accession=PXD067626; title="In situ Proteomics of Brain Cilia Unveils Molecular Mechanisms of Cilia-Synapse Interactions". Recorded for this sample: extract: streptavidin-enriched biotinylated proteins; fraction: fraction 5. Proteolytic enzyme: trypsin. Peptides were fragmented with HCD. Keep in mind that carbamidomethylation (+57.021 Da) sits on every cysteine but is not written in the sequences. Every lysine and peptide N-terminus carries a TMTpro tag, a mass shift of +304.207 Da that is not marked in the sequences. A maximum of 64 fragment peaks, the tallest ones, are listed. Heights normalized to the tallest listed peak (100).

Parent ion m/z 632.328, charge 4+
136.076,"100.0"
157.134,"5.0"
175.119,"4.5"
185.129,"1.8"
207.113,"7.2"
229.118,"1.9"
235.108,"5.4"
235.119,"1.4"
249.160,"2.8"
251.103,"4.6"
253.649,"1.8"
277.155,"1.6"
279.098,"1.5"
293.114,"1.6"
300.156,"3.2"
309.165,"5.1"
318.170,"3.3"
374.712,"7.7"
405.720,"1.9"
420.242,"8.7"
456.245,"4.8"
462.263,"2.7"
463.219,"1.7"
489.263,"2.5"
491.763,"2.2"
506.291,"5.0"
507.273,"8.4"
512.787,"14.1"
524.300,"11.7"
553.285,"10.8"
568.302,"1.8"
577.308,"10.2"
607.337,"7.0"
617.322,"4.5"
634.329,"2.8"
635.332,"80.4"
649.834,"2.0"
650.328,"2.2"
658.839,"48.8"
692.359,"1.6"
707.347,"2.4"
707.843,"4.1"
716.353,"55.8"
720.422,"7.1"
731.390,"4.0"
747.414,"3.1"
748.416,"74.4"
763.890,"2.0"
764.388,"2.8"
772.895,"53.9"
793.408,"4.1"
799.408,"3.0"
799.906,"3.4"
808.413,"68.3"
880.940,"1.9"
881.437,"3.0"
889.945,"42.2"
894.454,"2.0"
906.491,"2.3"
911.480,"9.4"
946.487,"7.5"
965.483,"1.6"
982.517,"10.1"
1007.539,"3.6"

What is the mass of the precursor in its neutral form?
Taking the proton mass 1.00728 off the m/z and then multiplying by 4 gives 2525.283 Da.

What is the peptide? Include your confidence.
DSQLYALDYETLTRPHSGR (confidence 99%)

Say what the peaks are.
y(1) at 175.12, y(5) at 553.29, y(7)(2+) at 405.72, y(8)(2+) at 462.26, y(9)(2+) at 512.79, y(10)(2+) at 577.31, y(11)(2+) at 658.84, y(12)(2+) at 716.35, y(13)(2+) at 772.90, y(14)(2+) at 808.41, y(15)(2+) at 889.95, y(16)(2+) at 946.49, b(1) at 420.24, b(2) at 507.27, b(3) at 635.33, b(4) at 748.42, b(5) at 911.48, b(6) at 982.52, y(6)-NH3 at 692.36, y(7)-NH3 at 793.41, y(8)-NH3 at 906.49, y(9)-NH3 at 1007.54, y(10)-H2O(2+) at 568.30, y(11)-H2O(2+) at 649.83, y(11)-NH3(2+) at 650.33, y(12)-H2O(2+) at 707.35, y(12)-NH3(2+) at 707.84, y(13)-H2O(2+) at 763.89, y(13)-NH3(2+) at 764.39, y(14)-H2O(2+) at 799.41, y(14)-NH3(2+) at 799.91, y(15)-H2O(2+) at 880.94, y(15)-NH3(2+) at 881.44, b(2)-H2O at 489.26, b(3)-H2O at 617.32, b(4)-NH3 at 731.39, b(5)-NH3 at 894.45, b(6)-NH3 at 965.48, a(3) at 607.34, a(4) at 720.42, AL-CO internal at 157.13, AL internal at 185.13, YA-CO internal at 207.11, LD internal at 229.12, YA internal at 235.11, PH internal at 235.12, LY-CO internal at 249.16, DY-CO internal at 251.10, LY internal at 277.16, DY internal at 279.10, YE internal at 293.11, ALD internal at 300.16, YALD internal at 463.22, imm(Y) at 136.08

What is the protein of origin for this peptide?
Small ribosomal subunit protein mS34 (Mrps34, Q9JIK9), residues 30 to 48.

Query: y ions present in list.
y1, y5, y7, y8, y9, y10, y11, y12, y13, y14, y15 and y16.

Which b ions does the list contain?
b1, b2, b3, b4, b5 and b6.

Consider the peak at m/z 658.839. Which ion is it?
That's y(11)(2+) at m/z 658.839, in other words the last 11 residues (YETLTRPHSGR), charge 2+.